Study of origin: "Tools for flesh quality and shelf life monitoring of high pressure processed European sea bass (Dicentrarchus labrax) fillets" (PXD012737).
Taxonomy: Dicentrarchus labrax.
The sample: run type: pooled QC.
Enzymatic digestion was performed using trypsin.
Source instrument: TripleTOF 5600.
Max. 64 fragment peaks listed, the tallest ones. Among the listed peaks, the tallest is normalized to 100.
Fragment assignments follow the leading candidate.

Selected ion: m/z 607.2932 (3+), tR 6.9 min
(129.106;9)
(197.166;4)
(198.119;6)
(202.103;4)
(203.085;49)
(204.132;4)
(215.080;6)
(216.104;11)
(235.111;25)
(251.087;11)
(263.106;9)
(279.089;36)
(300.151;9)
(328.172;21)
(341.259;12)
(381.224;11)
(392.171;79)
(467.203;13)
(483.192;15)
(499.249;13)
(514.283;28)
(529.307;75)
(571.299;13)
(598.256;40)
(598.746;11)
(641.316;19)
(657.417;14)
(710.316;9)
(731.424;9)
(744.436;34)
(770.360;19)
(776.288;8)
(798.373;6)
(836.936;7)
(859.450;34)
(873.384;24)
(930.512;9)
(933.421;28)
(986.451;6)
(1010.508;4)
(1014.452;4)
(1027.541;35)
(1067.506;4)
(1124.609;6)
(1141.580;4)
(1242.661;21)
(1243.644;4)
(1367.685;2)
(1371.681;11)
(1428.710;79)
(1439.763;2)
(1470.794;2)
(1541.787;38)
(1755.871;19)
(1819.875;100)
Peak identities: 529.31 -> y5 | 744.44 -> y7 | 859.45 -> y8 | 930.51 -> y9 | 1027.54 -> y10 | 514.28 -> y10^2 | 1141.58 -> y11 | 571.30 -> y11^2 | 1242.66 -> y12 | 1371.68 -> y13 | 1428.71 -> y14 | 1541.79 -> y15 | 836.94 -> y16^2 | 279.09 -> b2 | 392.17 -> b3 | 1010.51 -> y10-NH3 | 328.17 -> b3-CH4SO | 776.29 -> b7-NH3 | 251.09 -> a2 | 1819.88 -> prec | 499.25 -> int(PADSK)
Sequence: M[+15.9949]MLGETNPADSKPGSIR (tentative) or MM[+15.9949]LGETNPADSKPGSIR (tentative)
Localization is not certain.
Protein's organism: Dicentrarchus labrax
Measured neutral mass: 1818.858 Da